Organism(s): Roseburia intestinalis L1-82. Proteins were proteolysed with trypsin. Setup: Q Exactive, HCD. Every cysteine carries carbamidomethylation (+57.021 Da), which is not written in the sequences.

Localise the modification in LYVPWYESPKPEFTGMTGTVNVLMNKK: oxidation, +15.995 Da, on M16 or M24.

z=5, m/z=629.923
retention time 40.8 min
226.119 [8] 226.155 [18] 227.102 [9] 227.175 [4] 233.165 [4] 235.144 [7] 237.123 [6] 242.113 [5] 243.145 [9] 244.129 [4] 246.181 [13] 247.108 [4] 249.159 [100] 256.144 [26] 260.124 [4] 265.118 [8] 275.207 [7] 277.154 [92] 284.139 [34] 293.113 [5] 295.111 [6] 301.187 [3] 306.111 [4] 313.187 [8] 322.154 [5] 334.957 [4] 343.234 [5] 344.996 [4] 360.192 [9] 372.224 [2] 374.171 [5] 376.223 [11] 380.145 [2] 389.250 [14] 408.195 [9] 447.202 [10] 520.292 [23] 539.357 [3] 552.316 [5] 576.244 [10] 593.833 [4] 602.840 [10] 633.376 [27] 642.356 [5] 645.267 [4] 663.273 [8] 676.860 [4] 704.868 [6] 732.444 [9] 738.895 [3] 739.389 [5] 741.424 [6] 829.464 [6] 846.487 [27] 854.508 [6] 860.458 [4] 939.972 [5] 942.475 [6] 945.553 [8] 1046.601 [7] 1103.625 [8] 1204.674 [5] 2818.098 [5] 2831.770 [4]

Localized to M16: LYVPWYESPKPEFTGM[Oxidation]TGTVNVLMNKK. Ion evidence (y4 at 520.292, y5 at 633.376 and y7 at 846.487) fits M16, not M24.

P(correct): 0.99
Peaks accounted for:
249.159 → a2
277.154 → b2
284.139 → int PW
633.376 → y5
846.487 → y7
256.144 → int PW-CO
520.292 → y4
226.155 → int PK
389.250 → y3
376.223 → b3
447.202 → int PWY
576.244 → int PWYE
602.840 → y11²⁺
360.192 → int YVP
243.145 → int NK
227.102 → int PE
732.444 → y6
945.553 → y8
663.273 → int PWYES
265.118 → int YE-CO
313.187 → int SPK
1103.625 → y10
275.207 → y2
1046.601 → y9
829.464 → y7-NH3
704.868 → y13²⁺
242.113 → int TGT-H2O
1204.674 → y11
374.171 → int PEF
293.113 → int YE
552.316 → y10²⁺
593.833 → y11-H2O²⁺
306.111 → int TGM[Oxidation]
260.124 → int TGT
372.224 → y3-NH3
380.145 → int YES